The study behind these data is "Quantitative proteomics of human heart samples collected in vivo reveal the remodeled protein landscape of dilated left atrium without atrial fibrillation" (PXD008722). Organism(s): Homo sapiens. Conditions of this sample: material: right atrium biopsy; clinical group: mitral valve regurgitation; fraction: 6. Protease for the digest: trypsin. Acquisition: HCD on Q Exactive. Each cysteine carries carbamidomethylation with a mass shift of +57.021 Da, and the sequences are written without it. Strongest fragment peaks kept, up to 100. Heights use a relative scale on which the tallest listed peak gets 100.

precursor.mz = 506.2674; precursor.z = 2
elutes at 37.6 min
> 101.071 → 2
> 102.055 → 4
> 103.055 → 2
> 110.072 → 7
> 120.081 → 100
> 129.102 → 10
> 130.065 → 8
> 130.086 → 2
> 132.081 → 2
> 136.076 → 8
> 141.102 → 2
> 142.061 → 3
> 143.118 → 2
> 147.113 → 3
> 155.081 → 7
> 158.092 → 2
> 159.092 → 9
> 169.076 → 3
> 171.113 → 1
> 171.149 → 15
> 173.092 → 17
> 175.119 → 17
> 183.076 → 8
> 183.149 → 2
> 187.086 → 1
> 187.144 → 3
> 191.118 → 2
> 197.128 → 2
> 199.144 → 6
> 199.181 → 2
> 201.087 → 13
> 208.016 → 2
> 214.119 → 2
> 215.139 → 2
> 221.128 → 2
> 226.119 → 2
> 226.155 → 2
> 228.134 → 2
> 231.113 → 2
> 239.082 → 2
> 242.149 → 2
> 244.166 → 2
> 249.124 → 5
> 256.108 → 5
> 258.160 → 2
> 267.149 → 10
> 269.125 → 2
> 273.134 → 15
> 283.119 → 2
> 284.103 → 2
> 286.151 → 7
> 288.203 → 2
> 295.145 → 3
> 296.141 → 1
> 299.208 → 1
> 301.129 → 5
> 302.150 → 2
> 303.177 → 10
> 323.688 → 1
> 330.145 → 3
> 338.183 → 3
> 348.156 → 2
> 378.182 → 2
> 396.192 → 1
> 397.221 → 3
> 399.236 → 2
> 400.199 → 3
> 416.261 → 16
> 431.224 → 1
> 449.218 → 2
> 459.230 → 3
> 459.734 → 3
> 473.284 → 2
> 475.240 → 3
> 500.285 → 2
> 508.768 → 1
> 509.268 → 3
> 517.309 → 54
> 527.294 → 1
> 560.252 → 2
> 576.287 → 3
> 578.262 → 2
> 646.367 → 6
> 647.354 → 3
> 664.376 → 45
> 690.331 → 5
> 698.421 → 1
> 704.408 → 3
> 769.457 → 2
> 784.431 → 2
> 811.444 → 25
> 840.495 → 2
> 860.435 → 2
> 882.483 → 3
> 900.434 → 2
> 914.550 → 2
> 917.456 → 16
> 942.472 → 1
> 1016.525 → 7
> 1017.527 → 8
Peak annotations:
y1 +R: 175.119
y2 +Q: 303.177
y3 +I: 416.261
y4 +T: 517.309
y5 +F: 664.376
y6 +F: 811.444
y7 +A: 882.483
b2 +EA: 201.087
b3 +F: 348.156
y1-17: 158.092
y2-17: 286.151
y3-17: 399.236
y4-17: 500.285
y5-18: 646.367
y5-17: 647.354
y5-18^2: 323.688
y6-18^2: 397.221
b2-18: 183.076
b3-18: 330.145
b5-18: 578.262
a1: 102.055
a2: 173.092
int TI-28: 187.144
int TI-18: 197.128
int TI: 215.139
int FT-28: 221.128
int FT-18: 231.113
int IQ: 242.149
int FT: 249.124
int FF-28: 267.149
int FF: 295.145
int FFT-18: 378.182
int FFT: 396.192
Imm-Q: 101.071
Imm-F: 120.081
Candidates, best first:
#1 EAFFTIQR (firm)
PTMs: none
Backbone bonds with an ion: 7 of 7
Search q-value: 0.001
Source protein: Immunoglobulin superfamily member 1 (IGSF1, Q8N6C5)
Residues: 732-739
Organism: Homo sapiens
Observed mass: 1010.520 Da